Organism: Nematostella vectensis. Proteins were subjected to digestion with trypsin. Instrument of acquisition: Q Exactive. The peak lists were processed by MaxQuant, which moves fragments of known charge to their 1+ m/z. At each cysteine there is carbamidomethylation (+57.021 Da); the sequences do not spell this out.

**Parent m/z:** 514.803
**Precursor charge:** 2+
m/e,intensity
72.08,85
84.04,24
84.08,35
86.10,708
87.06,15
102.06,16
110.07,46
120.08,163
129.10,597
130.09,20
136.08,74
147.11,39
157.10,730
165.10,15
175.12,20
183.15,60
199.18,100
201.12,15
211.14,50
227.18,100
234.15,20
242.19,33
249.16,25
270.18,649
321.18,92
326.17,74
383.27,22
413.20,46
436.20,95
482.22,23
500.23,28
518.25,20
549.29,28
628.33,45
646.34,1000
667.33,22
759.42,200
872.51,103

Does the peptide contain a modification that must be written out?
Yes, list carbamylation on the N-terminus.

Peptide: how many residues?
The peptide is 9 residues long.

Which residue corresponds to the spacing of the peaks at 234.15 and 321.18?
A gap of 87.03 fits serine (S), residue mass 87.03.

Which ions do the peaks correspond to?
- 84.08: immonium K-NH3
- 86.10: immonium L/I
- 129.10: a1
- 130.09: y1-NH3
- 147.11: y1
- 157.10: b1
- 183.15: internal-LP-CO
- 199.18: internal-LL-CO
- 211.14: internal-LP
- 227.18: internal-LL
- 234.15: y2
- 242.19: a2
- 270.18: b2
- 321.18: y3
- 326.17: internal-PID
- 383.27: b3
- 413.20: internal-PIDS
- 436.20: y4
- 500.23: internal-PIDSS
- 549.29: y5
- 628.33: y6-H2O
- 646.34: y6
- 759.42: y7
- 872.51: y8

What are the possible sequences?
[+43.0058]-ILLPIDSSK
Chance of being right: 90%

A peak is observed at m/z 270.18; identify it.
m/z 270.18 is assigned as b2, that is, the first 2 residues (IL), charge 1+.

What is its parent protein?
UspA domain-containing protein (NEMVEDRAFT_v1g236573, A7RRQ2), residues 12 to 20.